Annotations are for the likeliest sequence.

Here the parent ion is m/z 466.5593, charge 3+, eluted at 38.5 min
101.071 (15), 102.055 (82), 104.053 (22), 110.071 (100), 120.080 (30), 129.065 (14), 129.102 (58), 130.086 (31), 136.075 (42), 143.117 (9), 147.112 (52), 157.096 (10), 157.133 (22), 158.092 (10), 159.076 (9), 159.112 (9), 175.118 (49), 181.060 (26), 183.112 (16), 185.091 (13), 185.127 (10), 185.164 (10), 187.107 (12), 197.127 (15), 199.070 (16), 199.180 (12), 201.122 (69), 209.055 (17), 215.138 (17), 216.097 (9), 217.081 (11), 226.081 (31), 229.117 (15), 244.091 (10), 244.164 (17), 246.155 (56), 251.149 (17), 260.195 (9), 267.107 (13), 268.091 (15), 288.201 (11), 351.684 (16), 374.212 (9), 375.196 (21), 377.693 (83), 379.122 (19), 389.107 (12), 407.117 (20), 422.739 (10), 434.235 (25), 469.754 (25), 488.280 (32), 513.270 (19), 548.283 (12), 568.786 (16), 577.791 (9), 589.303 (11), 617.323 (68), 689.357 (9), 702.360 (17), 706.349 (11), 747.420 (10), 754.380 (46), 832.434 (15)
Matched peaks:
- 110.071: Imm-H
- 377.693: y6^2
- 102.055: a1
- 617.323: y5
- 246.155: y2
- 175.118: y1
- 754.380: y6
- 488.280: y4
- 226.081: b2-H2O
- 434.235: y7^2
- 469.754: y8^2
- 157.133: internal AL-CO
- 375.196: y3
- 513.270: y9^2
- 251.149: internal LH
- 568.786: y10-H2O^2
- 199.070: internal ES-H2O
- 267.107: internal HE
- 217.081: internal ES
- 158.092: y1-NH3
- 185.127: internal AL
- 244.091: b2
- 159.076: internal SA
- 577.791: y10^2
- 216.097: a2
Putative peptide: ENESALHEIEAR, 0.99
Modified residues: none
Chemical formula: C57H92N18O23
Monoisotopic mass: 1396.6583 Da
Precursor mass error: -1.6 ppm
Protein match: Golgin A4 (GOLGA4, A0A671YR02)
Location: 1668-1679
Organism: Sparus aurata

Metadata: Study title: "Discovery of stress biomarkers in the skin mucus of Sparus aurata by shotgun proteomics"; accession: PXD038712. The sample under study is from Sparus aurata. Experimental condition: material: skin mucus; treatment: hypoxia. The protease here was trypsin. Instrument for these spectra: Q Exactive.